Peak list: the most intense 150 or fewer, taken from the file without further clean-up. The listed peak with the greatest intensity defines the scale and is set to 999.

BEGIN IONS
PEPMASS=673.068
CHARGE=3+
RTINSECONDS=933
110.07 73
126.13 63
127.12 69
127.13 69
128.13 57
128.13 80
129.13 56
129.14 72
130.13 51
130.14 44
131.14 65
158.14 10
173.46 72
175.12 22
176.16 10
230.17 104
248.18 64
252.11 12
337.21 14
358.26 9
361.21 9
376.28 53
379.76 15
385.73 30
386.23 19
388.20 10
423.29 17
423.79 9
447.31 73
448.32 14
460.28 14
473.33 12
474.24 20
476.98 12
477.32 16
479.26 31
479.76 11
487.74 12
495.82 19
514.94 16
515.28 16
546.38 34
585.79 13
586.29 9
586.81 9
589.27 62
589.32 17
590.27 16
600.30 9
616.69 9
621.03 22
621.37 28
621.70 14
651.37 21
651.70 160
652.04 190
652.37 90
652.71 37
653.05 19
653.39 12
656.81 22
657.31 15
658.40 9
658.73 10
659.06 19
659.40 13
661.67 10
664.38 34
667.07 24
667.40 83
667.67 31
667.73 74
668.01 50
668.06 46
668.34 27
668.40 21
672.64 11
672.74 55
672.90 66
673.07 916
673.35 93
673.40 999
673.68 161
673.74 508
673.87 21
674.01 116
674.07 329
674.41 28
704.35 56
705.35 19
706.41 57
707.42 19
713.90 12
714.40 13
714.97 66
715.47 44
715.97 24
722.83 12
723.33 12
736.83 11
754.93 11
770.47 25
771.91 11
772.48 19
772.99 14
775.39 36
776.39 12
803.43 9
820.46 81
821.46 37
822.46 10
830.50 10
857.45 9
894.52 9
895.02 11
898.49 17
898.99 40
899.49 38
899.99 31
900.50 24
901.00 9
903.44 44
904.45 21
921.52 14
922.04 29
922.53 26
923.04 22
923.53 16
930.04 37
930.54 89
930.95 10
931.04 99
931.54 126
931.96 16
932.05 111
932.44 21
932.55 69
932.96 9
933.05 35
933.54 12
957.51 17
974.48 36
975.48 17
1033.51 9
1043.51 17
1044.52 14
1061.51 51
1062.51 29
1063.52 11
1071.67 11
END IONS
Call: (+229.16)-EDDK(+229.16)PETVIK(+229.16)R
Estimated confidence: 0.90
Modifications: a TMT 6/10/11-plex tag on the N-terminus, a TMT 6/10/11-plex tag on K4 and a TMT 6/10/11-plex tag on K10
Chemical formula: C80[13C]12H156N19[15N]3O27
Monoisotopic mass: 2016.1824 Da
Matched intensity: 53%
Backbone bonds with an ion: 5 of 10
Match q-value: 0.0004
From protein: GTP:AMP phosphotransferase AK3, mitochondrial (AK3, Q9UIJ7)
Residues: 162-172
Measured neutral mass: 2016.182 Da
Order not shown by the fragments: E1-D2, P5-E6, T7-K10
Assignments: 126.13 = tag reporter, 127.12 = tag reporter, 127.13 = tag reporter, 128.13 = tag reporter, 128.13 = tag reporter, 129.13 = tag reporter, 129.14 = tag reporter, 130.13 = tag reporter, 130.14 = tag reporter, 131.14 = tag reporter, 175.12 = y1, 230.17 = cleaved tag, 423.29 = y5 2+, 423.79 = y5 2+ isotope, 474.24 = b2, 476.98 = y8 3+, 477.32 = y8 3+ isotope, 586.81 = b6 2+, 589.27 = b3, 590.27 = b3 isotope, 667.07 = precursor-H2O 3+, 667.40 = precursor-NH3 3+, 667.73 = precursor-NH3 3+ isotope, 668.06 = precursor-NH3 3+ 2nd isotope, 668.40 = precursor-NH3 3+ 3rd isotope, 673.07 = precursor 3+, 673.40 = precursor 3+ isotope, 673.74 = precursor 3+ 2nd isotope, 674.07 = precursor 3+ 3rd isotope, 714.97 = y8 2+, 715.47 = y8 2+ isotope, 715.97 = y8 2+ 2nd isotope, 772.48 = y9 2+, 772.99 = y9 2+ isotope, 922.04 = b10 2+, 922.53 = b10 2+ isotope, 923.04 = b10 2+ 2nd isotope, 923.53 = b10 2+ 3rd isotope, 1071.67 = y7

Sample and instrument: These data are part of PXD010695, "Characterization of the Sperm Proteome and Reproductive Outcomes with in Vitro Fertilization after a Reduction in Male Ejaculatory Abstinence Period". The sample comes from Homo sapiens. Sample details: material: sperm from semen; clinical group: normal. Enzymatic digestion was performed using trypsin. Mass spectrometer: Orbitrap Fusion. Fragmentation method: HCD.